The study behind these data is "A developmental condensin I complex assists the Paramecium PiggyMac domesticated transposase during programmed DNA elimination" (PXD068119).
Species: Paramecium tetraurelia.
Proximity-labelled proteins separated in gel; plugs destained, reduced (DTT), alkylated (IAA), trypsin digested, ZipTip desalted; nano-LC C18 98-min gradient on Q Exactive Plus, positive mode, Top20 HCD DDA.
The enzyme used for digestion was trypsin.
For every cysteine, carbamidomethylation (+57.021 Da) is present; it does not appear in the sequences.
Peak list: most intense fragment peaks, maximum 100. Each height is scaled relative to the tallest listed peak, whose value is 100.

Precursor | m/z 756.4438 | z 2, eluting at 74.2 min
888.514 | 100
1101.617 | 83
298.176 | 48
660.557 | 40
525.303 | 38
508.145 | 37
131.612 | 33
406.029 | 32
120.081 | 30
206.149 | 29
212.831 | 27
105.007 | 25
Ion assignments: y8 = 888.514, y10 +NV = 1101.617, b3 +VPT = 298.176, b5 +IN = 525.303
Rank 1: VPTINVSVVDLTVR, probability 90%
Molecular formula: C67H118N18O21; Cleavages seen: 4 of 13